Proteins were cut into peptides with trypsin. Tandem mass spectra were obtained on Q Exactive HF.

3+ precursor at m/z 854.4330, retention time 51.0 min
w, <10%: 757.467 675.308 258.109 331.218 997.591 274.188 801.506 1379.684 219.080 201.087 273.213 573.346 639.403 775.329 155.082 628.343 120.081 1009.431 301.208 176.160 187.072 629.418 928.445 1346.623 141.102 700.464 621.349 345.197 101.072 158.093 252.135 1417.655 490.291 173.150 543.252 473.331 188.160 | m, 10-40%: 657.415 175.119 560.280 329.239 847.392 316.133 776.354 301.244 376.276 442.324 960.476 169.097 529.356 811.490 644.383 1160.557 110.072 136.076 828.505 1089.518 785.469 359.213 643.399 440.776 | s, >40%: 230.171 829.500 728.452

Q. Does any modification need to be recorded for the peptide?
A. Affirmative: a TMT 6/10/11-plex tag on the N-terminus and oxidation on M9.

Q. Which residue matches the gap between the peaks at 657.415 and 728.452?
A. The distance between the peaks is 71.037, which fits the residue mass of alanine (A), 71.037.

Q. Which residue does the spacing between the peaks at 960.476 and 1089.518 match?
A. The peaks are 129.042 apart, matching glutamate (E) with residue mass 129.043.

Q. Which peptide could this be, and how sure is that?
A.
#1 [TMT6plex]-VLSQATPAM[Oxidation]AGEAELATDQQER (prob. 99%)

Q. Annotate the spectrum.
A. 101.072 imm(Q) | 141.102 internal-PA-CO | 158.093 y1-NH3 | 169.097 internal-PA | 175.119 y1 | 187.072 internal-GE | 201.087 internal-EA | 219.080 internal-AM[Oxidation] | 230.171 cleaved tag | 258.109 internal-QE | 301.244 a1 | 316.133 internal-PAM[Oxidation] | 329.239 b1 | 442.324 b2 | 529.356 b3 | 543.252 y4-NH3 | 560.280 y4 | 629.418 a4 | 639.403 b4-H2O | 657.415 b4 | 675.308 y5 | 728.452 b5 | 776.354 y6 | 801.506 a6 | 811.490 b6-H2O | 829.500 b6 | 847.392 y7 | 960.476 y8 | 997.591 b8 | 1089.518 y9 | 1160.557 y10 | 1346.623 y12 | 1417.655 y13

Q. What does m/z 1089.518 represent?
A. m/z 1089.518 = y9; the last 9 residues (ELATDQQER), charge 1+.